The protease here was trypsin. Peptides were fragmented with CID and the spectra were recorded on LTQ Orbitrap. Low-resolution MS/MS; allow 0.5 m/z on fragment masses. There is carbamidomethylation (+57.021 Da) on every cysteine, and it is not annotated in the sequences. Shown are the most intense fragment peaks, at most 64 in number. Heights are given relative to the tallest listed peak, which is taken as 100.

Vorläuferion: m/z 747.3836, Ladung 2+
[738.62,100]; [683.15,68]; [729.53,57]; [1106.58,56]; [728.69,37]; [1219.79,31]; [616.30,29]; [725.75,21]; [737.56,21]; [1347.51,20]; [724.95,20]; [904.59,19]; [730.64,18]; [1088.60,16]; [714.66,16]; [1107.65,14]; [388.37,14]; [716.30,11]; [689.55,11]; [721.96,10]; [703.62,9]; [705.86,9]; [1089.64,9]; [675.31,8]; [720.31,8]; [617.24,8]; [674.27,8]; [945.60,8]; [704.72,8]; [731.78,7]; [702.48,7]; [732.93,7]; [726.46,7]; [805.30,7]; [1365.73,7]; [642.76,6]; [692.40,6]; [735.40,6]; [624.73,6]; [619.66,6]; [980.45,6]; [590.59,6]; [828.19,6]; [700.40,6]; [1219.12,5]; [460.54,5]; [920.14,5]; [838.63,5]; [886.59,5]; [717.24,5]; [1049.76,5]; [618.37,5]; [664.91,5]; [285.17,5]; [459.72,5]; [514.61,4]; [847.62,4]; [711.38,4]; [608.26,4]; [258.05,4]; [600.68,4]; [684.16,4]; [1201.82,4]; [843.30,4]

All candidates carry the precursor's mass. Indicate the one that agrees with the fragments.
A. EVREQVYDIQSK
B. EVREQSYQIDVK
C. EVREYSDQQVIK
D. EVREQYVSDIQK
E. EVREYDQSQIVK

Option D.

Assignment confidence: 99%
Ions assigned:
388.37,y3+
689.55,y6+
683.15,y11++
904.59,b7+
1106.58,b9+
1219.79,b10+
886.59,b7-H2O+
1088.60,b9-H2O+
1201.82,b10-H2O+
738.62,precursor-H2O++
1107.65,b9+ isotope